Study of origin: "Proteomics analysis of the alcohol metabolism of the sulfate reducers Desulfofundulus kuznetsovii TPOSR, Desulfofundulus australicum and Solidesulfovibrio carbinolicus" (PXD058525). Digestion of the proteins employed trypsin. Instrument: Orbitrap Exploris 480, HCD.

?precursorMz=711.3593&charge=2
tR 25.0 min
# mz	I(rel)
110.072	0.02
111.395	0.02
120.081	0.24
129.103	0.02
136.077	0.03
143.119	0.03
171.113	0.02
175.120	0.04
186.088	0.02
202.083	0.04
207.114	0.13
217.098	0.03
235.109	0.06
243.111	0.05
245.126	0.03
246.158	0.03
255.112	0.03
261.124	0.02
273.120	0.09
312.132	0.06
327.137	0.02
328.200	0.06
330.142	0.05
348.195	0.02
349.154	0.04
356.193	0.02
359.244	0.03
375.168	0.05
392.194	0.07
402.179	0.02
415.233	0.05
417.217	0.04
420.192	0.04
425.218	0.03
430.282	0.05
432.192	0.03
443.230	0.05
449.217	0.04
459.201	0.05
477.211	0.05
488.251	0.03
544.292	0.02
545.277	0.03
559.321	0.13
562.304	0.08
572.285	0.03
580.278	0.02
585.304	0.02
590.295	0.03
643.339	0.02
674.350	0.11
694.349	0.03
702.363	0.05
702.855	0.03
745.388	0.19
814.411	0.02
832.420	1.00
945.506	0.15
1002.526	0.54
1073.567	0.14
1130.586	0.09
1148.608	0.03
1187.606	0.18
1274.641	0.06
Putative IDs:
  FSGGAGISADEALAR - 99%
Modifications: none | Chemical formula: C60H96N18O22 | Error: +6.6 ppm | Share of listed intensity explained: 81% | Cleavages seen: 14 of 14 | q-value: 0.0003 | From protein: Carbonic anhydrase (C3Y92_10155, A0A4P6I1C1) | Termini: one end was not made by the enzyme | Residues the ladder does not order: none
Explained peaks: 175.120: y1; 246.158: y2; 359.244: y3; 430.282: y4; 559.321: y5; 674.350: y6; 745.388: y7; 832.420: y8; 945.506: y9; 1002.526: y10; 1073.567: y11; 1130.586: y12; 1187.606: y13; 1274.641: y14; 235.109: b2; 349.154: b4; 420.192: b5; 477.211: b6; 590.295: b7; 814.411: y8-H2O; 585.304: y13-H2O²⁺; 217.098: b2-H2O; 402.179: b5-H2O; 459.201: b6-H2O; 572.285: b7-H2O; 207.114: a2; 392.194: a5; 449.217: a6; 562.304: a7; 143.119: int GI-CO; 171.113: int GI; 186.088: int GGA; 202.083: int SGG; 243.111: int GGAG; 273.120: int SGGA; 120.081: imm F